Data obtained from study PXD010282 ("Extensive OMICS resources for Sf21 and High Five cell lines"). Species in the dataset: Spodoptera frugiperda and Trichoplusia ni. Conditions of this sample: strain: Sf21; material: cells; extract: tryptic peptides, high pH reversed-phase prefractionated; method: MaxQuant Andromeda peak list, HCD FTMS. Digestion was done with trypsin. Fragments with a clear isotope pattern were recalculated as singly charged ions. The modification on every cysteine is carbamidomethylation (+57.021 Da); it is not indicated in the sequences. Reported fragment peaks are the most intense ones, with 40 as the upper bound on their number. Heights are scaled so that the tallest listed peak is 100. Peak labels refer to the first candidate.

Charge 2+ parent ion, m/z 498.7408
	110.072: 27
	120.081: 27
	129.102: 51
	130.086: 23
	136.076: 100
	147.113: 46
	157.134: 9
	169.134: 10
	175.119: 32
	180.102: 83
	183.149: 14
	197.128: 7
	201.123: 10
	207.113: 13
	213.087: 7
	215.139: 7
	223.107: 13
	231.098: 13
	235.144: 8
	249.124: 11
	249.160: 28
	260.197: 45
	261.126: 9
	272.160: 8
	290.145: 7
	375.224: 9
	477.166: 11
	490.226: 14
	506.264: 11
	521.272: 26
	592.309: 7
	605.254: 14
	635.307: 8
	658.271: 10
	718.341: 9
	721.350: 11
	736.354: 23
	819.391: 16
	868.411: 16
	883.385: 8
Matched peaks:
- y1, 147.113
- y2, 260.197
- y3, 375.224
- y4, 506.264
- y5, 635.307
- y6, 736.354
- y7, 883.385
- b2, 261.126
- y1-H2O, 129.102
- y1-NH3, 130.086
- y6-H2O, 718.341
- y7-CH4SO, 819.391
- b2-CH4SO, 197.128
- precursor-NH3²⁺, 490.226
- internal TEMD, 477.166
Peptide candidates:
  IM(ox)TEMDLK: 99%
Elemental formula: C41H73N9O15S2; Monoisotopic mass: 995.4668 Da; Mass error: +0.3 ppm; Explained intensity: 37%; Order not shown by the fragments: none